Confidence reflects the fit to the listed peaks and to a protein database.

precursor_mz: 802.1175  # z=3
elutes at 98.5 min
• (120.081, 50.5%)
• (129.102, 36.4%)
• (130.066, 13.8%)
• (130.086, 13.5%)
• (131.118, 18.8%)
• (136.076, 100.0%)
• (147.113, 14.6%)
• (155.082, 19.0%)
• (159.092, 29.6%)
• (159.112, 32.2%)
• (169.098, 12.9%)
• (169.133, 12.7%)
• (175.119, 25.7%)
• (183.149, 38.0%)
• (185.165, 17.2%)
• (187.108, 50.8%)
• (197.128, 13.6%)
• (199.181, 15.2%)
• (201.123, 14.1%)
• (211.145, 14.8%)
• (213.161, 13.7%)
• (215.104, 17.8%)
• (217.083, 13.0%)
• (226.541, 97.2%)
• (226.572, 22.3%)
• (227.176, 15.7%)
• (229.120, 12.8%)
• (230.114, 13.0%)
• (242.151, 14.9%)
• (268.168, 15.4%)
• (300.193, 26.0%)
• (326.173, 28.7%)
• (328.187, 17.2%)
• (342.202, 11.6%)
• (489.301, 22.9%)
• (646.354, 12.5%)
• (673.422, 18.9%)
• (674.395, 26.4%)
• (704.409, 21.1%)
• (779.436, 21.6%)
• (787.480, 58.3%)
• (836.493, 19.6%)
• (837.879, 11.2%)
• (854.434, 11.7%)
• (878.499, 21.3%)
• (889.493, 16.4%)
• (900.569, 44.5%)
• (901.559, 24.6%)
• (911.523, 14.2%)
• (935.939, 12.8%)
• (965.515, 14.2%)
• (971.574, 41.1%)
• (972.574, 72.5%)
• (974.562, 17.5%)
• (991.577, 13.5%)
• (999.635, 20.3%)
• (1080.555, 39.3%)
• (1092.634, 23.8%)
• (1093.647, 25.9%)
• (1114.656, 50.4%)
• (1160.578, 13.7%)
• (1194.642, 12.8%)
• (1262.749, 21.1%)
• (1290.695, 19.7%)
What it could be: {"KGFEVLLLVDPIDEYAITQLK": "firm"}
Calculated mass: 2403.3301 Da | Share of listed intensity explained: 39%
Matched peaks: imm(F) at 120.081, y1-H2O at 129.102, y1-NH3 at 130.086, imm(Y) at 136.076, y1 at 147.113, b2-NH3 at 169.098, int. DPI at 326.173, int. LVD at 328.187, int. EVL at 342.202, y4 at 489.301, y6 at 673.422, b6 at 674.395, b7 at 787.480, y7 at 836.493, b8 at 900.569, y8 at 965.515, b9 at 999.635, y9 at 1080.555, b10 at 1114.656, y11 at 1290.695

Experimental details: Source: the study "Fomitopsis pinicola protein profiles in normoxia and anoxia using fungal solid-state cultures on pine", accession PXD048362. Origin (species): Fomitopsis pinicola. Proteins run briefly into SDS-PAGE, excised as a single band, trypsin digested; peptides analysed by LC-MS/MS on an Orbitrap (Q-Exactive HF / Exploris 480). Enzymatic digestion was performed using trypsin. The instrument was Orbitrap Exploris 480.